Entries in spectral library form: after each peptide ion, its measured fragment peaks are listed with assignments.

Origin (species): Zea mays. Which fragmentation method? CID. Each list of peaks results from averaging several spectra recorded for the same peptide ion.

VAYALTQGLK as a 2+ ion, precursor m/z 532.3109
207.109 6
287.128 4 internal TQG
306.138 5 internal AYA
317.213 9 y3
334.170 9 b3
378.191 5
405.207 5 b4
428.245 7 y4-NH3
445.270 12 y4
447.251 8 y8(2+)
471.249 3
493.218 7
519.244 16
546.317 45 y5
551.251 5
606.300 13
622.284 4
622.324 4
632.329 5
634.311 6
641.387 3 y6-H2O
650.316 9
659.399 72 y6
689.348 20
703.345 4
712.425 4 y7-H2O
713.414 4 y7-NH3
721.353 19
730.436 100 y7
747.385 4 b7
760.383 12
792.378 10
793.379 28
834.431 7
876.485 4
891.446 7
892.449 17
893.497 90 y8
962.497 8
964.534 50 y9
Conf.: 99%

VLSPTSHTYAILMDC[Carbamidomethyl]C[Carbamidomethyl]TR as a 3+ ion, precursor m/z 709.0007
337.126 9
478.183 24 y7(2+)
478.691 16 y7(2+) 13C
529.760 16
534.733 23 y8(2+)
538.196 10
571.802 19
585.800 14 b11(2+)
592.813 11
596.227 12 y4
634.335 9
674.663 15
684.131 9
689.343 12
697.316 13
710.861 11
711.241 92 y5
768.018 9
802.421 15
804.847 10
842.287 66 y6
845.271 18
845.369 18 b15(2+)
872.403 10
913.389 33 y15(2+)
942.468 9
948.900 12
955.370 21 y7
956.363 34
956.909 100 y16(2+)
959.444 9
978.426 12
1013.456 12 y17(2+)
1013.926 10
1019.025 10
1057.515 26 b10
1139.498 12 y9
1140.484 11 y9 13C
1170.608 17 b11
1172.605 13
Conf.: 99%

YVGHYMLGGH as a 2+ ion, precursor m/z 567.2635
235.140 12 a2
270.115 16 y3
358.143 18 internal GHY
383.203 34 y4
407.678 22 y7(2+)
429.214 17 a4
436.190 45 y8(2+)
457.209 36 b4
485.723 27 y9(2+)
514.238 44 y5
516.224 11
522.312 19
550.238 15
558.249 13 precursor-H2O(2+)
577.299 18
585.233 8
586.350 10
592.271 11 a5
593.284 8 a5 13C
603.272 9
620.274 12 b5
631.287 7
635.385 25
648.338 31
677.296 93 y6
679.293 14
699.444 9
701.326 12
782.457 36
783.473 7
806.403 8
814.352 25 y7
860.394 13
871.374 100 y8
890.494 10
921.410 10 b8
922.432 10
934.503 17
963.437 32
978.439 16 b9
Conf.: 99%

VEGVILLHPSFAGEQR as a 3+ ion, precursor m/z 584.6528
229.113 11 b2
270.177 18 internal GVI
286.131 17 b3
296.193 8
383.259 16 internal GVIL
409.283 9
421.204 8
421.224 10
512.298 10
514.742 16 y9(2+)
533.291 14
545.266 34
571.272 9 y10(2+)
575.319 9
586.265 16
600.371 13
628.323 11
633.403 14
644.330 17
684.363 29 y12(2+)
705.343 54
711.410 9
715.398 27
743.403 11
762.408 64 y14(2+)
794.362 8 y7
804.415 13
817.922 9 y15-H2O(2+)
826.926 17 y15(2+)
827.426 29 y15(2+) 13C
840.446 43
878.462 26
891.418 100 y8
941.471 9
954.487 14
967.476 22
1028.481 30 y9
1054.507 27
1094.508 10
1141.565 8 y10
Conf.: 99%